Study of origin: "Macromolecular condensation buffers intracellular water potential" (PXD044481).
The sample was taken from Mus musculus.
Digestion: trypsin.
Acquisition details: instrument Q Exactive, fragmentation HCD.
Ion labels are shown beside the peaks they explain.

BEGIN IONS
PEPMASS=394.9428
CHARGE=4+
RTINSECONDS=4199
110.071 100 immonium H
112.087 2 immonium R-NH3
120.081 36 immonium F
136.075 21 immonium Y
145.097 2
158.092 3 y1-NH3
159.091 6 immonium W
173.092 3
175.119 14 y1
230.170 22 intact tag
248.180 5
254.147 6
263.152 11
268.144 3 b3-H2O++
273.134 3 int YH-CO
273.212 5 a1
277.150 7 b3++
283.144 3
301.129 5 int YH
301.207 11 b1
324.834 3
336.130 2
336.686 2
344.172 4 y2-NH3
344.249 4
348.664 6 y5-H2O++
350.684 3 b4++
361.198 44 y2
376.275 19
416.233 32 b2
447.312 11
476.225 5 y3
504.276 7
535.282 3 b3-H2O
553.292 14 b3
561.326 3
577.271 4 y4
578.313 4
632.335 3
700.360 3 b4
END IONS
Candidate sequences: {"(+229.16)-ADHFYHTDWR": "near certain"}
Chemical formula: C70[13C]4H98N19[15N]O19; Error: -0.0 ppm; Share of listed intensity explained: 80%; Backbone bonds with an ion: 8 of 9; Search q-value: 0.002; Measured neutral mass: 1575.742 Da; Peptide ends: one end was not made by the enzyme; Order not shown by the fragments: Y5-H6